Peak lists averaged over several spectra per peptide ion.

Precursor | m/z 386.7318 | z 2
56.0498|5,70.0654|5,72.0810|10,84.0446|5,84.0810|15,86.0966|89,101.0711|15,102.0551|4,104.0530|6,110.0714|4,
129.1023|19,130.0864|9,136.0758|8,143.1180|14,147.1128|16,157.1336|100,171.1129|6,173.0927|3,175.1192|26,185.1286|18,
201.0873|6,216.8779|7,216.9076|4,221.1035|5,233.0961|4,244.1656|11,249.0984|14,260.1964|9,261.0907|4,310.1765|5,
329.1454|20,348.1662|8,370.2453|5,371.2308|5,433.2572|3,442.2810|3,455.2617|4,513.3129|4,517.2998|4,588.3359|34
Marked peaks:
immonium E-H2O: 84.0446
immonium K-NH3: 84.0810
immonium L/I: 86.0966
immonium Q: 101.0711
immonium E: 102.0551
y(1)-H2O: 129.1023
y(1)-NH3: 130.0864
y(1): 147.1128
a(2): 157.1336
int AE-CO: 173.0927
b(2): 185.1286
int AE: 201.0873
y(2): 260.1964
int AEQ: 329.1454
y(3)-H2O: 370.2453
y(3)-NH3: 371.2308
y(4): 517.2998
y(5): 588.3359
Top candidate: AIAEQLK
Estimated probability: 60%
Could also be: ALAEQLK (confidence 40%)

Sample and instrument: Organism of origin: Escherichia coli. Tandem mass spectra were obtained by HCD.